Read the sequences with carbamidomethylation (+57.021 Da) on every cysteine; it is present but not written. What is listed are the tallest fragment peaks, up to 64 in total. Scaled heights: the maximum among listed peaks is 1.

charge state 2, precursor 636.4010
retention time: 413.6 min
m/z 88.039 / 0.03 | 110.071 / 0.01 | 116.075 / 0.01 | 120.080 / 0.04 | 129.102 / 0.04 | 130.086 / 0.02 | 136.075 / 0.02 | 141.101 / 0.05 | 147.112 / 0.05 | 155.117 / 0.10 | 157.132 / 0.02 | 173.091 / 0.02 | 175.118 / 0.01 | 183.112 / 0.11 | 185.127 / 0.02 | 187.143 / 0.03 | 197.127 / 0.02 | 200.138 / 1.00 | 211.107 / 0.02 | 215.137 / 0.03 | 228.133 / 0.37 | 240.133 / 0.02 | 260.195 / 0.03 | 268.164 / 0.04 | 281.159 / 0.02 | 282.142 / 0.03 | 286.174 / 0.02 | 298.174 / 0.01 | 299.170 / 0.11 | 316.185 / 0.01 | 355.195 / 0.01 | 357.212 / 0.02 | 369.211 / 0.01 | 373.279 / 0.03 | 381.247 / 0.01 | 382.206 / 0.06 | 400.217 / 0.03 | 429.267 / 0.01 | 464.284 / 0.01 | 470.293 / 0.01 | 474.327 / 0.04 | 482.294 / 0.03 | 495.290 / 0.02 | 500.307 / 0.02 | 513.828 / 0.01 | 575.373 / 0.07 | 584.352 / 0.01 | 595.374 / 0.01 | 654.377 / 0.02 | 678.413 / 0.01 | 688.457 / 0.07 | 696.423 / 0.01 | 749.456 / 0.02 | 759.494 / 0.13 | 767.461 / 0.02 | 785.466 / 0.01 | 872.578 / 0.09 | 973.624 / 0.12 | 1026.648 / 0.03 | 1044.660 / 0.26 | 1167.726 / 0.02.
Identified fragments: 200.138 is a2, 228.133 is b2, 1044.660 is y10, 759.494 is y7, 973.624 is y9, 299.170 is b3, 872.578 is y8, 688.457 is y6, 575.373 is y5, 382.206 is b4-H2O, 147.112 is y1, 474.327 is y4, 129.102 is y1-H2O, 268.164 is int. IAT-H2O, 400.217 is b4, 260.195 is y2, 187.143 is int. TL-CO, 1026.648 is y10-H2O, 215.137 is int. TL, 373.279 is y3, 282.142 is b3-NH3, 211.107 is b2-NH3, 495.290 is b5-H2O, 286.174 is int. IAT, 173.091 is int. AT, 130.086 is y1-NH3, 357.212 is int. ATLA, 281.159 is b3-H2O, 197.127 is int. TL-H2O, 157.132 is int. IA-CO, 185.127 is int. IA, 513.828 is y10-H2O++, 298.174 is int. ITT-H2O, 429.267 is int. ITTL, 316.185 is int. ITT
Best hit: NIATLAITTLLK (prob. 99%)
PTMs: none; Elemental formula: C58H106N14O17; Error: +1.1 ppm; Explained intensity: 81%; Bond coverage: 10 of 11; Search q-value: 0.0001; Source protein: Coatomer subunit gamma (TRIADDRAFT_55337, B3RUL7); Protein positions: 323-334; Measured neutral mass: 1270.787 Da; Stretches of unproven order: N1-I2

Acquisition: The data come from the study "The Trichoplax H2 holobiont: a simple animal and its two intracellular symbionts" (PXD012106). This sample is of Trichoplax sp. H2 origin. FASP digestion of pooled Trichoplax (10 or 30 animals), 0.8-3 ug peptide, nanoLC 75 cm C18 column with 460 min gradient, Q Exactive Plus. Sample details: material: whole animals. The enzyme used for digestion was trypsin. Peptides were fragmented with HCD.